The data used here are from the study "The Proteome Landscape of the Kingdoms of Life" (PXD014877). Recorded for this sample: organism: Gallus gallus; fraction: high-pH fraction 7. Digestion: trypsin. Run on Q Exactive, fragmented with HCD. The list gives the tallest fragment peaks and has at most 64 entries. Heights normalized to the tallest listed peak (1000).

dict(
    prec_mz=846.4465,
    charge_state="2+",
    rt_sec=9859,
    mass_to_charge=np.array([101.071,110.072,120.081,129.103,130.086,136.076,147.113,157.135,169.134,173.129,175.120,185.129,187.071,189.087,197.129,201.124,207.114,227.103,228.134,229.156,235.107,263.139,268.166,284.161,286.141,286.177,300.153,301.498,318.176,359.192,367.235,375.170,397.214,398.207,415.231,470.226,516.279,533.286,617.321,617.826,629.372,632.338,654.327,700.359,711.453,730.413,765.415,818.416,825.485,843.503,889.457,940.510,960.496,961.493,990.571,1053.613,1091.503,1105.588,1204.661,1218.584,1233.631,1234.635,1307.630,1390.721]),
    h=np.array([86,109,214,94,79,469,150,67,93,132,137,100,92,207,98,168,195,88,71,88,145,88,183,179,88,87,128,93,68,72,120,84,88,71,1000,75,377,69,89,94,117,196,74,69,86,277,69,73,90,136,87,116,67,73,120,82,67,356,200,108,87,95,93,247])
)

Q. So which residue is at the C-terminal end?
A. Lysine, i.e. K.

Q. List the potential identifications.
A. TSIGEVDFLTLTPGNK
Certainty: very high

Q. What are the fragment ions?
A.
* 120.08 = immonium F
* 129.10 = y1-H2O
* 130.09 = y1-NH3
* 147.11 = y1
* 173.13 = internal SI-CO
* 187.07 = internal GE
* 189.09 = b2
* 201.12 = internal SI
* 284.16 = b3-H2O
* 286.14 = internal GEV
* 300.15 = internal IGE
* 318.18 = y3
* 359.19 = b4
* 398.21 = y4-NH3
* 415.23 = y4
* 470.23 = b5-H2O
* 516.28 = y5
* 629.37 = y6
* 730.41 = y7
* 825.49 = y8-H2O
* 843.50 = y8
* 990.57 = y9
* 1105.59 = y10
* 1204.66 = y11
* 1390.72 = y13